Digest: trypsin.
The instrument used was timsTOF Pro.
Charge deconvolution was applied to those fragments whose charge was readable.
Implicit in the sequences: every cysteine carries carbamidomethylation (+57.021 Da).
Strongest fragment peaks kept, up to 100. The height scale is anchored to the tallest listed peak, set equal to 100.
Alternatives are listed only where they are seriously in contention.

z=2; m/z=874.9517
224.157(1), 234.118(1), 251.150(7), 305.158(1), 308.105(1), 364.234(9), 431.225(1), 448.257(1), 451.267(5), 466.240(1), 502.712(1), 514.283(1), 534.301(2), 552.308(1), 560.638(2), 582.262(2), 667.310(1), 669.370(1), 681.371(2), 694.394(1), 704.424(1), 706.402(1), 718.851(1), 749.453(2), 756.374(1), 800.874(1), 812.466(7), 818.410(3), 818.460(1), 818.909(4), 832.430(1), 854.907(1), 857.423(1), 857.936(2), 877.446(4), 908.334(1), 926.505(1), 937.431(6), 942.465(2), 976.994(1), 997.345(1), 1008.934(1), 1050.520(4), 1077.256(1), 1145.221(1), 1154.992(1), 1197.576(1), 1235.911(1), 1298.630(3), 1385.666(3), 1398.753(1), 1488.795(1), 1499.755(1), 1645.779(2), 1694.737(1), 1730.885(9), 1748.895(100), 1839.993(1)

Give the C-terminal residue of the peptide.
Arginine, written R.

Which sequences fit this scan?
LHISTFINELDSGFR
Posterior probability: 99%
Other contenders: none close

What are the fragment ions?
y(4)	466.240
y(8)	937.431
y(9)	1050.520
y(10)	1197.576
y(11)	1298.630
y(12)	1385.666
y(14)²⁺	818.410
b(2)	251.150
b(3)	364.234
b(4)	451.267
b(5)	552.308
b(7)	812.466
b(8)	926.505
y(2)-NH3	305.158
b(5)-H2O	534.301
b(6)-H2O	681.371
precursor	1748.895
y(14)²⁺ M+1	818.909

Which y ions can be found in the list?
y4, y8, y9, y10, y11, y12 and y14.

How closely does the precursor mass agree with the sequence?
Compared with the calculated m/z (874.9519), the error amounts to -0.3 ppm.

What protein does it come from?
Translin (Tsn, Q62348), residues 168 to 182.

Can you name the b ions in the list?
b2, b3, b4, b5, b7 and b8.